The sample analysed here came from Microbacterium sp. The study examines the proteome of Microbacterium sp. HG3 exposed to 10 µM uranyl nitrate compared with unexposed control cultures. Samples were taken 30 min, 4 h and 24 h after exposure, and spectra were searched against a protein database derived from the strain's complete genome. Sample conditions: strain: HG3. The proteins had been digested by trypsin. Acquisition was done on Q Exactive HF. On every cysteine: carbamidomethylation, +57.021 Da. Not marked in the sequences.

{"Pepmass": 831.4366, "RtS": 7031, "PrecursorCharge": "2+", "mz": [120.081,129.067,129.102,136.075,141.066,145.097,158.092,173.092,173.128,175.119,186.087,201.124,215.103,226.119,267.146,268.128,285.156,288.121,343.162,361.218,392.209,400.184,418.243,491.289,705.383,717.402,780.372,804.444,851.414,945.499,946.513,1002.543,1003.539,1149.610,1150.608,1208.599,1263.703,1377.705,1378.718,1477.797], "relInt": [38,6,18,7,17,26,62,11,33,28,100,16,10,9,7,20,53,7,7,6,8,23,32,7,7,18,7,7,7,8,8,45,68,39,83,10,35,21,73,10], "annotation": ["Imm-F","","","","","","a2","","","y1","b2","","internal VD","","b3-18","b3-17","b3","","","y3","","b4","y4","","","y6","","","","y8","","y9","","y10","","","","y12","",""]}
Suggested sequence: NAVDLFGDIWIGSVR (99%)
Modified residues: none
Molecular formula: C76H116N20O22
Explained intensity: 51%
Cleavages seen: 10 of 14
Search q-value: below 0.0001
From protein: GntR family transcriptional regulator (NMQ05_03385, A0ACD4B805)
Protein positions: 73-87
Precursor neutral mass: 1660.859 Da